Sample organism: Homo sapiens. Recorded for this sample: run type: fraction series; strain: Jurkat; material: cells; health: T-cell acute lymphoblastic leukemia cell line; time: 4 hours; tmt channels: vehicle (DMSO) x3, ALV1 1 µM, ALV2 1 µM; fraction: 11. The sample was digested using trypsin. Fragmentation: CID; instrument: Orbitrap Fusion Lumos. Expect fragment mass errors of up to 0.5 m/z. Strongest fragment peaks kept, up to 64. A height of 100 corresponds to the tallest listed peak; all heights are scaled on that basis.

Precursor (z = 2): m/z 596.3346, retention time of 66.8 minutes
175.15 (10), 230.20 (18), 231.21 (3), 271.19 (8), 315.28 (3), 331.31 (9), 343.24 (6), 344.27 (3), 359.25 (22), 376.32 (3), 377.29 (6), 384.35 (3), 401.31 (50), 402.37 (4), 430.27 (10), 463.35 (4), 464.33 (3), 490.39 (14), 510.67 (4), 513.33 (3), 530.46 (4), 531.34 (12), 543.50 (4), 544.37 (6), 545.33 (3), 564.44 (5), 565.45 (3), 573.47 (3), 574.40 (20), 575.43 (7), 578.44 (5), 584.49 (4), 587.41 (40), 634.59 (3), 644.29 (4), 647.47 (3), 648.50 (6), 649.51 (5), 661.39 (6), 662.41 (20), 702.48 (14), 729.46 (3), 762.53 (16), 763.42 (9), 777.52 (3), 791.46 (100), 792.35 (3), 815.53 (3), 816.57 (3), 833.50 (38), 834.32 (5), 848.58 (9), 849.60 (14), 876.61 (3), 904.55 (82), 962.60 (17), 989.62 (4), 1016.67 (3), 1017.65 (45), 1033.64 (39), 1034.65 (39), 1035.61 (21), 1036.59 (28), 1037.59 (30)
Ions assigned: 175.15 (y1+); 401.31 (y3+); 530.46 (y4+); 661.39 (y5+); 762.53 (y6+); 833.50 (y7+); 359.25 (b1+); 430.27 (b2+); 531.34 (b3+); 662.41 (b4+); 791.46 (b5+); 904.55 (b6+); 1017.65 (b7+); 271.19 (y2-NH3+); 384.35 (y3-NH3+); 815.53 (y7-H2O+); 816.57 (y7-NH3+); 989.62 (a7+); 331.31 (a1+ or y5++); 587.41 (prec-H2O++); 763.42 (y6+ M+1); 792.35 (b5+ M+1); 834.32 (y7+ M+1)
Candidates:
1. (+229.16)-EATMELLR | 99%
Mass error: +1.2 ppm
Protein: Protein Daple (CCDC88C, Q9P219)
Residues: 1047-1054
Taxon: Homo sapiens
Precursor neutral mass: 1190.655 Da